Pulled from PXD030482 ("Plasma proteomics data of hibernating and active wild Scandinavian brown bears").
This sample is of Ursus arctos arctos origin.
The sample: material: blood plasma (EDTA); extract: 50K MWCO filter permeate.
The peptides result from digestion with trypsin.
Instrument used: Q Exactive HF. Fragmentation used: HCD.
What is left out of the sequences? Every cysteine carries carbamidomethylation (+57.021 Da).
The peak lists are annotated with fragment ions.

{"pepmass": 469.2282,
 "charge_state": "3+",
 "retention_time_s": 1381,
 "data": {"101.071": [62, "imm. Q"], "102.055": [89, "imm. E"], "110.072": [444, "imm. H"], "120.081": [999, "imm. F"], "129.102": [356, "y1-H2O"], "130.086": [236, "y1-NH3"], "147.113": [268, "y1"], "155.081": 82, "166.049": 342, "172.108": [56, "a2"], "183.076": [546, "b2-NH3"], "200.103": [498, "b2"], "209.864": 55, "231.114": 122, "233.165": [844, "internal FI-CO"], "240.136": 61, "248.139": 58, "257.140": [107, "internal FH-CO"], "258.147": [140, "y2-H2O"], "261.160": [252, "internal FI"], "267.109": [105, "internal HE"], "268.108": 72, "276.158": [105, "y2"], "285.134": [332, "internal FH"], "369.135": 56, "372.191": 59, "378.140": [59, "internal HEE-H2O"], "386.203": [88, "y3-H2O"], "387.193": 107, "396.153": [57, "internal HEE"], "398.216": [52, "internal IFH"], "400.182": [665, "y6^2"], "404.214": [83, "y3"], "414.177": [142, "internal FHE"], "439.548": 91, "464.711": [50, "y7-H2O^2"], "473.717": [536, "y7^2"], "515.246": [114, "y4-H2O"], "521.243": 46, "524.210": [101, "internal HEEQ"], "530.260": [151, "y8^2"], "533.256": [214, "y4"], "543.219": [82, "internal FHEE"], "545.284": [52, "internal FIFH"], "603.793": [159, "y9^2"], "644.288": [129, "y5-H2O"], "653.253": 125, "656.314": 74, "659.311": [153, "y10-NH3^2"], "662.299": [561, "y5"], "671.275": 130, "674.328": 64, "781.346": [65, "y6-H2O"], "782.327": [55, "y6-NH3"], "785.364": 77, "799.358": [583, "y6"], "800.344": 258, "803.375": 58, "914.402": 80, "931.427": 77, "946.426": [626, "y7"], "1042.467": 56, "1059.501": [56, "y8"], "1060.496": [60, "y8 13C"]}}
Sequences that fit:
1. AQFIFHEEQEK (confidence 0.99)
Molecular formula: C64H92N16O20 | Precursor mass error: -3.3 ppm | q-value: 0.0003